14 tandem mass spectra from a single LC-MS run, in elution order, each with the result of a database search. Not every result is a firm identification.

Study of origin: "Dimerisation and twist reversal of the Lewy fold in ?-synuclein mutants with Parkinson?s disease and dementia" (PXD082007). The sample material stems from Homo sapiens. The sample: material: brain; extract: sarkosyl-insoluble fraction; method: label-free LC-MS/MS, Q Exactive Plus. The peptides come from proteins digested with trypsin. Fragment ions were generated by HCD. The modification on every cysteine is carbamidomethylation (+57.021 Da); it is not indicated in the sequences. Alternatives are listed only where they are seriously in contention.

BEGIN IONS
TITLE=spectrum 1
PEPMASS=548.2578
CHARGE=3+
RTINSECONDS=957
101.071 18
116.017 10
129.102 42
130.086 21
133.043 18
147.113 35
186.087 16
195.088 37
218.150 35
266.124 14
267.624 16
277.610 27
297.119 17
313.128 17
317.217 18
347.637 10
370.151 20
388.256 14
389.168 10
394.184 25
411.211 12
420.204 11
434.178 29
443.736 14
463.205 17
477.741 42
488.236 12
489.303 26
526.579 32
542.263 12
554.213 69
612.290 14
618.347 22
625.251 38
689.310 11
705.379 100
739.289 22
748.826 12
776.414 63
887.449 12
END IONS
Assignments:
101.071: Q immonium
129.102: y1-H2O
130.086: y1-NH3
133.043: C(cam) immonium
147.113: y1
186.087: internal AN
195.088: b2
218.150: y2
266.124: b3
277.610: b6(2+)
313.128: b7(2+)
317.217: y3
370.151: b8(2+)
388.256: y4
389.168: internal ASET
394.184: b5
434.178: b9(2+)
443.736: y9-H2O(2+)
489.303: y5
554.213: b6
618.347: y6
625.251: b7
705.379: y7
739.289: b8
748.826: b16(2+)
776.414: y8
887.449: y9-NH3
Candidate sequences:
* GHAGACANQASETAVAK	0.99
Formula: C65H107N23O25S | Calculated monoisotopic mass: 1641.7529 Da | Intensity explained: 78% | Bond coverage: 14 of 16 | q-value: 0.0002 | Precursor neutral mass: 1641.752 Da | Peptide ends: one end was not made by the enzyme

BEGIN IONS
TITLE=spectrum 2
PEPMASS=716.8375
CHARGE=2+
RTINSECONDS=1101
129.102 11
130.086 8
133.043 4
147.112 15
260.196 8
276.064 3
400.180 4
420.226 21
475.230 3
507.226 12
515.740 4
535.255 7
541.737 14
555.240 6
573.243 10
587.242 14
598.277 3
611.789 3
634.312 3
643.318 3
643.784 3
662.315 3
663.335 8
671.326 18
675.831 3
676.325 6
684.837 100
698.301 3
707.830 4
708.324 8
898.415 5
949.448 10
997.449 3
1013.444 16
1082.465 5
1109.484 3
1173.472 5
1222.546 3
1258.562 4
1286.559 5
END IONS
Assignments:
129.102: y1-H2O
130.086: y1-NH3
133.043: C(cam) immonium
147.112: y1
260.196: y2
400.180: b6(2+)
420.226: y3
507.226: b8(2+)
535.255: y4
587.242: b9(2+)
643.318: y10(2+)
643.784: b10(2+)
684.837: precursor-CH4SO(2+)
698.301: b5
707.830: precursor-H2O(2+)
708.324: precursor-NH3(2+)
898.415: b7
949.448: b8-CH4SO
1013.444: b8
1173.472: b9
1258.562: a10
1286.559: b10
Candidate sequences:
* M[Oxidation]HRQETVDCLK	0.99
Formula: C57H97N19O20S2 | Calculated monoisotopic mass: 1431.6599 Da | Intensity explained: 73% | Bond coverage: 7 of 10 | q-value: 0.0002 | Precursor neutral mass: 1431.660 Da | Peptide ends: one end was not made by the enzyme

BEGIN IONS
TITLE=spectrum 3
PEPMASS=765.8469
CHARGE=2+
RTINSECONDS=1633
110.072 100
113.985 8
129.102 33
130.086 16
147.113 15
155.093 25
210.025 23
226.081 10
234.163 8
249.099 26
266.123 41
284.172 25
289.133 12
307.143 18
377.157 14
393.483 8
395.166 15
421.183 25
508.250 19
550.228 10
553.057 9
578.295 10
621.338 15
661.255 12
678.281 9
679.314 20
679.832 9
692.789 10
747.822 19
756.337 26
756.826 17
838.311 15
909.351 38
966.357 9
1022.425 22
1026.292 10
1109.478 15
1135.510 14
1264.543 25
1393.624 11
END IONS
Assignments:
110.072: H immonium
129.102: y1-H2O
130.086: y1-NH3
147.113: y1
249.099: b2-NH3
266.123: b2
289.133: y2-H2O
307.143: y2
377.157: b3-H2O
395.166: b3
421.183: y3
508.250: b4
550.228: y4
621.338: b5
661.255: y5-NH3
678.281: y5
756.337: precursor-H2O(2+)
756.826: precursor-NH3(2+)
838.311: y6
909.351: y7
1022.425: y8
1109.478: b9
1135.510: y9
1264.543: y10
Candidate sequences:
* HQELLACQENCK selected as M+1	0.99
Formula: C61H100N20O22S2 | Calculated monoisotopic mass: 1528.6762 Da | Intensity explained: 72% | Bond coverage: 10 of 11 | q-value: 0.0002 | Precursor neutral mass: 1529.679 Da (M+1 peak)

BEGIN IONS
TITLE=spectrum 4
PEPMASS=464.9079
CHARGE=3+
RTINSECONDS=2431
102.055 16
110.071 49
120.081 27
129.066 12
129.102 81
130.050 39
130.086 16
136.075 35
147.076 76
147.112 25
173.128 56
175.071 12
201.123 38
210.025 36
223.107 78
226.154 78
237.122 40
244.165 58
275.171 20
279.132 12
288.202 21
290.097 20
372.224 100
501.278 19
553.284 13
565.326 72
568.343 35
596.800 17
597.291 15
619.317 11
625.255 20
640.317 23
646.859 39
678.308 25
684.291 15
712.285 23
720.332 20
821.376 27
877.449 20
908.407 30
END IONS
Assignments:
110.071: H immonium
129.066: y1-H2O
130.050: y1-NH3
147.076: y1
173.128: a2
201.123: b2
275.171: y2
290.097: internal SSD
372.224: y3
553.284: y10(2+)
568.343: y5
596.800: y11(2+)
640.317: y12(2+)
877.449: y8
Candidate sequences:
* ISSDLDGHPVPKQ	0.99
Formula: C60H97N17O21 | Calculated monoisotopic mass: 1391.7045 Da | Intensity explained: 38% | Bond coverage: 8 of 12 | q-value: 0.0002 | Precursor neutral mass: 1391.702 Da | Peptide ends: one end was not made by the enzyme

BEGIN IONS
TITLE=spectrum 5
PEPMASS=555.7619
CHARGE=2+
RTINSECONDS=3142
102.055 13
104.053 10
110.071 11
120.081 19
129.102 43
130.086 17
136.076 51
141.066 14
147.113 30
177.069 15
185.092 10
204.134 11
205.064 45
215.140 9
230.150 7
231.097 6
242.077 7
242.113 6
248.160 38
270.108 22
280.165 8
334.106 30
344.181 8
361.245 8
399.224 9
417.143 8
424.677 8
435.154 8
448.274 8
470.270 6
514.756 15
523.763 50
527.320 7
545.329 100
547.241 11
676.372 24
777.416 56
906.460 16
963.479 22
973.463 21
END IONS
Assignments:
102.055: E immonium
104.053: M immonium
129.102: y1-H2O
130.086: y1-NH3
141.066: b2-CH4SO
147.113: y1
177.069: a2
185.092: internal PS
205.064: b2
215.140: internal IT
230.150: y2-H2O
231.097: internal ET
248.160: y2
270.108: b3-CH4SO
334.106: b3
361.245: y3
399.224: internal PSIT
417.143: b4-H2O
435.154: b4
448.274: y4
523.763: precursor-CH4SO(2+)
527.320: y5-H2O
545.329: y5
676.372: y6
777.416: y7
906.460: y8
963.479: y9
Candidate sequences:
* M[Oxidation]GETMPSITK	0.99
Formula: C45H79N11O17S2 | Calculated monoisotopic mass: 1109.5097 Da | Intensity explained: 77% | Bond coverage: 9 of 9 | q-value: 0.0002 | Precursor neutral mass: 1109.509 Da | Peptide ends: one end was not made by the enzyme

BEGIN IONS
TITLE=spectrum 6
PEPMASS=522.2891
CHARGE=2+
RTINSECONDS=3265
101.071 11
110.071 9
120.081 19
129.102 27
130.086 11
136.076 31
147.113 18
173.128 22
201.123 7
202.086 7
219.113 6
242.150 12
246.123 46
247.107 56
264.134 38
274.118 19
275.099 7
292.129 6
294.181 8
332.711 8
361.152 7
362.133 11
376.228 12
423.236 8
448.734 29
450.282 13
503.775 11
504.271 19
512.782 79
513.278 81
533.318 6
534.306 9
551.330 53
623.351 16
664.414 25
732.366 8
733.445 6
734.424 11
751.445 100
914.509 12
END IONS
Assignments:
101.071: a1
120.081: F immonium
129.102: y1-H2O
130.086: y1-NH3
136.076: Y immonium
147.113: y1
173.128: internal SL-CO
201.123: internal SL
264.134: a2
274.118: b2-H2O
275.099: b2-NH3
292.129: b2
294.181: y2
332.711: y5(2+)
361.152: b3-H2O
362.133: b3-NH3
376.228: y6(2+)
448.734: b7(2+)
450.282: y3
512.782: precursor-H2O(2+)
513.278: precursor-NH3(2+)
533.318: y4-H2O
534.306: y4-NH3
551.330: y4
664.414: y5
732.366: b6-NH3
734.424: y6-NH3
751.445: y6
914.509: y7
Candidate sequences:
* QYSLTRFK selected as M+1	0.99
Formula: C48H75N13O13 | Calculated monoisotopic mass: 1041.5607 Da | Intensity explained: 78% | Bond coverage: 7 of 7 | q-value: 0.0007 | Precursor neutral mass: 1042.564 Da (M+1 peak)

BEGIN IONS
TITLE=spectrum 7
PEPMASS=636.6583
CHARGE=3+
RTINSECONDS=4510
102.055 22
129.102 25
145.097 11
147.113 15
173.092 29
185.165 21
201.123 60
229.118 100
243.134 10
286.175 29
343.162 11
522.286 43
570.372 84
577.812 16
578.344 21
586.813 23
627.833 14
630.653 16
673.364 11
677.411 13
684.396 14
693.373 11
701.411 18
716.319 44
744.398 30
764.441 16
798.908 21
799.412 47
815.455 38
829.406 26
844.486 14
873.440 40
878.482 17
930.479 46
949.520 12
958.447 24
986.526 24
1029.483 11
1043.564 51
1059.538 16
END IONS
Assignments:
102.055: E immonium
129.102: y1-H2O
147.113: y1
578.344: y4
630.653: precursor-NH3(3+)
677.411: y5
716.319: b6
764.441: y6
829.406: b7
878.482: y7
949.520: y8
958.447: b8
1029.483: b9
Candidate sequences:
* TREEAELEANSVFRQK selected as M+1	0.99
Formula: C80H131N25O29 | Calculated monoisotopic mass: 1905.9545 Da | Intensity explained: 24% | Bond coverage: 8 of 15 | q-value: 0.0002 | Precursor neutral mass: 1906.953 Da (M+1 peak)

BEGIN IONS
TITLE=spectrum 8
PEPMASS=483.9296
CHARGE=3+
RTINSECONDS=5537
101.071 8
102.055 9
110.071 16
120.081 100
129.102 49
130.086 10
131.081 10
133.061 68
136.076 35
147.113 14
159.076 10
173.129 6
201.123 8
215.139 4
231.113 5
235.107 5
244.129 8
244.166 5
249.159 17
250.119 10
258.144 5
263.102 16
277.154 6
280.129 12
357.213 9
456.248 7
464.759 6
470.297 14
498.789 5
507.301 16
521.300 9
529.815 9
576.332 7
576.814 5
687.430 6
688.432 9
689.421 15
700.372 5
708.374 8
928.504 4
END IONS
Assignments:
101.071: Q immonium
102.055: E immonium
120.081: F immonium
133.061: y1
244.129: b2
258.144: internal KE
263.102: y2-NH3
280.129: y2
357.213: b3
456.248: b8-NH3(2+)
464.759: b8(2+)
470.297: b4
521.300: b9(2+)
576.814: b10-NH3(2+)
928.504: b8
Candidate sequences:
* KDILKESNIQFN selected as M+1	0.99
Formula: C64H105N17O21 | Calculated monoisotopic mass: 1447.7671 Da | Intensity explained: 49% | Bond coverage: 7 of 11 | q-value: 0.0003 | Precursor neutral mass: 1448.767 Da (M+1 peak)

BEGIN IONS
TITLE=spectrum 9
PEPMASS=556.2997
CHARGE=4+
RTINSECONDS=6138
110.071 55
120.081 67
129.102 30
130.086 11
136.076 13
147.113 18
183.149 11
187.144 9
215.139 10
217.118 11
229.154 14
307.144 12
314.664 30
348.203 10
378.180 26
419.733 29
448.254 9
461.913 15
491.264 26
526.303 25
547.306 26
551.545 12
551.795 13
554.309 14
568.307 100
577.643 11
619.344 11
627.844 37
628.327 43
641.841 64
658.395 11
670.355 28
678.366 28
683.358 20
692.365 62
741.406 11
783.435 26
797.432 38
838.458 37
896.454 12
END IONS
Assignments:
110.071: H immonium
120.081: F immonium
129.102: y1-H2O
130.086: y1-NH3
147.113: y1
307.144: y2
314.664: y5(2+)
348.203: internal PLH
378.180: y3
419.733: y7(2+)
461.913: b13(3+)
491.264: y4
551.545: precursor-H2O(4+)
551.795: precursor-NH3(4+)
568.307: b11(2+)
577.643: b16(3+)
628.327: y5
641.841: b12(2+)
683.358: b13-H2O(2+)
692.365: b13(2+)
741.406: y6
797.432: b15(2+)
838.458: y7
Candidate sequences:
* RANPNARALNGFTPLHIACK selected as M+1	0.90
Formula: C96H157N33O26S | Calculated monoisotopic mass: 2220.1698 Da | Intensity explained: 71% | Bond coverage: 9 of 19 | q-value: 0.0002 | Precursor neutral mass: 2221.170 Da (M+1 peak)

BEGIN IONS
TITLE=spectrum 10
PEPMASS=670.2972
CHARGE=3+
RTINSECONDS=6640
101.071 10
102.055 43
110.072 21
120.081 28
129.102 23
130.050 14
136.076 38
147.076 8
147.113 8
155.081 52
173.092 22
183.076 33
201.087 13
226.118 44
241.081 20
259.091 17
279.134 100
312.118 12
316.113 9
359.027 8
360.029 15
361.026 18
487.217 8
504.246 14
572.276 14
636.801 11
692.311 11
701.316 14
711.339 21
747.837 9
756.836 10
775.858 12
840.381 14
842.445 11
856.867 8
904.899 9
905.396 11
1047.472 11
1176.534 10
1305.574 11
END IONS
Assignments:
101.071: Q immonium
102.055: a1
110.072: H immonium
120.081: F immonium
136.076: Y immonium
173.092: a2
183.076: b2-H2O
201.087: b2
226.118: internal PQ
241.081: internal EE-H2O
259.091: internal EE
279.134: y2
312.118: b3-H2O
487.217: y4-NH3
504.246: y4
711.339: y10(2+)
775.858: y11(2+)
840.381: y12(2+)
856.867: b13-H2O(2+)
904.899: y13(2+)
905.396: b14-H2O(2+)
Candidate sequences:
* EAEEEFWYRQHPQPY	0.90
Formula: C93H121N23O28 | Calculated monoisotopic mass: 2007.8751 Da | Intensity explained: 65% | Bond coverage: 6 of 14 | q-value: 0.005 | Precursor neutral mass: 2007.870 Da | Peptide ends: one end was not made by the enzyme

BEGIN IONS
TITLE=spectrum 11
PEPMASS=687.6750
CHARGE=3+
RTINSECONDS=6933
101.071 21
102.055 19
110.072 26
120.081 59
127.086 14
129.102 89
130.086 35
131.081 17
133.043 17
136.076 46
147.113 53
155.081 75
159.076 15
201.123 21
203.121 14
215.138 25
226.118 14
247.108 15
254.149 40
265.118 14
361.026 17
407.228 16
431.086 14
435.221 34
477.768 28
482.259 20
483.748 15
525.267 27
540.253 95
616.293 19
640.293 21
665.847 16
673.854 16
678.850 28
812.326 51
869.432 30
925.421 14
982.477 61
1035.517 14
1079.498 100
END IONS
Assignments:
127.086: a2
129.102: y1-H2O
130.086: y1-NH3
131.081: internal GT-CO
136.076: Y immonium
147.113: y1
155.081: b2
159.076: internal GT
254.149: b3
435.221: b9(2+)
482.259: b5
525.267: y5
540.253: y11(2+)
640.293: y6
869.432: b9
925.421: y9
982.477: y20(2+)
1079.498: y11
Candidate sequences:
* PGVIDSKGDIPGLGDDGYGTK	0.99
Formula: C89H141N23O33 | Calculated monoisotopic mass: 2060.0062 Da | Intensity explained: 62% | Bond coverage: 10 of 20 | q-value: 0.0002 | Precursor neutral mass: 2060.003 Da

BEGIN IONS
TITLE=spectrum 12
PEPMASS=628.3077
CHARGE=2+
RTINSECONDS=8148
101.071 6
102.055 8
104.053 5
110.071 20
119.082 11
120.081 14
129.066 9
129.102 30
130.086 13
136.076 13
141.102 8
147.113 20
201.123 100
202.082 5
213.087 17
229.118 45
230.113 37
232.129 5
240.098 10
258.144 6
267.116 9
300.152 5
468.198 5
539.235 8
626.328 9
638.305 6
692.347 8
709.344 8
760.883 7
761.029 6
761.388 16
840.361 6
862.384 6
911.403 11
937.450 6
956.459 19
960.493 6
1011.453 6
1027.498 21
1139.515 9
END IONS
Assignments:
101.071: internal AG-CO
110.071: H immonium
129.066: internal AG
201.123: a2
202.082: internal SN
229.118: b2
232.129: y2
258.144: internal GLS
300.152: b3
626.328: y6
937.450: b9
956.459: y9
1027.498: y10
Candidate sequences:
* DLAGCIHGLSNV	0.80
Precursor neutral mass: 1254.601 Da

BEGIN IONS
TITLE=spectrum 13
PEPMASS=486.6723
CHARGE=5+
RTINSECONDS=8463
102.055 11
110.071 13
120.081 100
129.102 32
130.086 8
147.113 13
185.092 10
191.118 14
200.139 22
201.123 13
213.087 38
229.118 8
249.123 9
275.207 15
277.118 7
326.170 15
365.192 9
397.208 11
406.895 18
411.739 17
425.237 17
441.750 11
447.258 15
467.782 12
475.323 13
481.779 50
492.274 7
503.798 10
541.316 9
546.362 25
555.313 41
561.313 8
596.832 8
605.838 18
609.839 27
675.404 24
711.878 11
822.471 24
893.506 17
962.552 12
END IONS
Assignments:
102.055: E immonium
110.071: H immonium
120.081: F immonium
129.102: y1-H2O
130.086: y1-NH3
147.113: y1
185.092: internal PD-CO
200.139: a2
201.123: internal TV
213.087: internal PD
229.118: internal DL
249.123: internal FT
275.207: y2
277.118: internal FE
326.170: internal PDL
365.192: b3
397.208: internal PDLA
406.895: y11(3+)
411.739: y7(2+)
425.237: b8(2+)
447.258: y8(2+)
475.323: y4
481.779: b9(2+)
503.798: y9(2+)
546.362: y5
555.313: b10(2+)
561.313: y10(2+)
596.832: b11-H2O(2+)
605.838: b11(2+)
609.839: y11(2+)
675.404: y6
711.878: b13(2+)
822.471: y7
893.506: y8
962.552: b9
Candidate sequences:
* NIHGIRTGLFTPDLAFEATVKK selected as M+1	0.99
Formula: C111H178N30O31 | Calculated monoisotopic mass: 2427.3274 Da | Intensity explained: 93% | Bond coverage: 14 of 21 | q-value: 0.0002 | Precursor neutral mass: 2428.325 Da (M+1 peak)

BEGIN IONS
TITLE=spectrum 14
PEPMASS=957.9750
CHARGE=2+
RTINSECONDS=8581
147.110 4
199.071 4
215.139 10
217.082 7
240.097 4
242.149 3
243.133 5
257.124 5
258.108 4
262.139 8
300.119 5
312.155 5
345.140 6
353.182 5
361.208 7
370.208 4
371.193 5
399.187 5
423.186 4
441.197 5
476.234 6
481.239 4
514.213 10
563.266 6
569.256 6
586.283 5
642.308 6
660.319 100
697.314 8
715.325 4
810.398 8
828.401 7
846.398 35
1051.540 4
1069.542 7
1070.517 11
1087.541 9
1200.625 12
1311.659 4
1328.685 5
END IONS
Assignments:
199.071: internal SE-H2O
215.139: a2
217.082: internal SE
240.097: internal EQ-H2O
242.149: internal QL
243.133: b2
257.124: internal QQ
258.108: internal EQ
262.139: y2
300.119: internal PSD
312.155: b3-H2O
345.140: internal SEQ
361.208: y3
370.208: internal QQL
399.187: internal PSDV
441.197: b4-H2O
476.234: y4
514.213: internal PSDVD
563.266: y5
569.256: b5-H2O
642.308: y6-H2O
660.319: y6
697.314: b6-H2O
715.325: b6
810.398: b7-H2O
828.401: b7
846.398: y7
1051.540: b9-H2O
1069.542: b9
1070.517: y9-NH3
1087.541: y9
1200.625: y10
1311.659: y11-NH3
1328.685: y11
Candidate sequences:
* ELSEQQLQLWPSDVDK	0.99
Formula: C84H131N21O30 | Calculated monoisotopic mass: 1913.9371 Da | Intensity explained: 93% | Bond coverage: 10 of 15 | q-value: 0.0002 | Precursor neutral mass: 1913.935 Da | Peptide ends: one end was not made by the enzyme